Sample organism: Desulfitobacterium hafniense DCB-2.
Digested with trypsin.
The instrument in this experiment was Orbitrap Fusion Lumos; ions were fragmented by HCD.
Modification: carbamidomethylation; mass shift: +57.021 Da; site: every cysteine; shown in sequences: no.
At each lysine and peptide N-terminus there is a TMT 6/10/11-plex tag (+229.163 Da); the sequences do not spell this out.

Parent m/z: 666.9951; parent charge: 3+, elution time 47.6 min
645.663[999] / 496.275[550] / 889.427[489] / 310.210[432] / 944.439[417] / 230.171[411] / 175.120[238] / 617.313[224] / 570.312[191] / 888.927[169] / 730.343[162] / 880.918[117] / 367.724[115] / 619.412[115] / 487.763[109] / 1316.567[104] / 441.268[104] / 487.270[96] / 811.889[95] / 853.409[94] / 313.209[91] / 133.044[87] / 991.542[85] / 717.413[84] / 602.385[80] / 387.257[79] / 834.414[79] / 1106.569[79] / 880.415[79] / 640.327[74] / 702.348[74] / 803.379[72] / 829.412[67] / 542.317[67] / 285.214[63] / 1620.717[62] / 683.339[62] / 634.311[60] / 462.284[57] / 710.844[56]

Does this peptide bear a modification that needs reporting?
Yes, list oxidation on M1.

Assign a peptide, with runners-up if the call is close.
M[Oxidation]QECVDQEDSKR
ID confidence: 99%

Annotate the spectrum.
{"645.663": "parent-CH4SO+++", "496.275": "y6++", "310.210": "y3++", "944.439": "b6-CH4SO", "230.171": "cleaved tag", "175.120": "y1", "570.312": "b3-CH4SO", "730.343": "b4-CH4SO", "367.724": "y4++", "619.412": "y3", "487.763": "y6-NH3++", "1316.567": "b9-CH4SO", "441.268": "b2-CH4SO", "487.270": "y6-H2O++", "811.889": "y11++", "133.044": "Imm-C(cam)", "991.542": "y6", "717.413": "y4-NH3", "602.385": "y3-NH3", "1106.569": "y7", "803.379": "y11-NH3++", "829.412": "b5-CH4SO", "683.339": "y9++", "634.311": "b3"}

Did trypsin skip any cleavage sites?
No cut occurred after K11, so the count is 1.

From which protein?
Transcriptional regulator, GntR family (Dhaf_2044, B8FRU3), residues 120 to 131.

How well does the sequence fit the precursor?
That is an error of +4.1 ppm, since the calculated m/z is 666.9924.